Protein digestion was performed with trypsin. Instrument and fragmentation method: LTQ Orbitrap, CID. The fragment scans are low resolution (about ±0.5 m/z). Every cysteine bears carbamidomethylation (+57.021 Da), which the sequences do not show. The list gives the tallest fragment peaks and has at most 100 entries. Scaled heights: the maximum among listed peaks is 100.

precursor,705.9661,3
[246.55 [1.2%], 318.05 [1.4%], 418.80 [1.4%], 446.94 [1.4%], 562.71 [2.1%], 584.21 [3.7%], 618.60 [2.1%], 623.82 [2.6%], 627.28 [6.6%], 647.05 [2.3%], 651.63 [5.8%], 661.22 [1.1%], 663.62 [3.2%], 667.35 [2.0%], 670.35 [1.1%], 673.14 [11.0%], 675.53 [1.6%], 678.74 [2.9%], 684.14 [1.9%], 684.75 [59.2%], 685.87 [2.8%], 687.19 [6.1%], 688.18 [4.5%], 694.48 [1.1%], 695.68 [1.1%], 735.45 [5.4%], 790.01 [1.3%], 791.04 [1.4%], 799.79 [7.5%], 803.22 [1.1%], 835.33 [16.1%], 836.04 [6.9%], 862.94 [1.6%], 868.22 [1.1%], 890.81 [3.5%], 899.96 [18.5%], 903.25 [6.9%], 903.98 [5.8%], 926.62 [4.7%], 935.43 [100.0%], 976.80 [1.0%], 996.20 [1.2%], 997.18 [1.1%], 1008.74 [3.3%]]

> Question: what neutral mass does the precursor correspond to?
It is 2114.876 Da, since (m/z − 1.00728) × 3 gives that value.

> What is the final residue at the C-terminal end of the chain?
Arginine (R).

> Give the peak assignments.
935.43: y15²⁺
684.75: y10²⁺
899.96: y14²⁺
835.33: y13²⁺
673.14: y16³⁺
799.79: y12²⁺
836.04: y6
627.28: y9²⁺
735.45: y11²⁺
584.21: y4
890.81: y14-H2O²⁺
1008.74: y16²⁺
623.82: y15³⁺
647.05: b6
562.71: y8²⁺

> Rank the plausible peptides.
VM(+15.99)AEAETDEKCHDYVM(+15.99)R (99%)

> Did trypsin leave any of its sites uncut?
1, C-terminal to K10.

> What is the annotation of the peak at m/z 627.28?
The m/z 627.28 peak is y9²⁺, meaning the last 9 residues (EKCHDYVMR), charge 2+.

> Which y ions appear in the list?
y4, y6, y8, y9, y10, y11, y12, y13, y14, y15 and y16.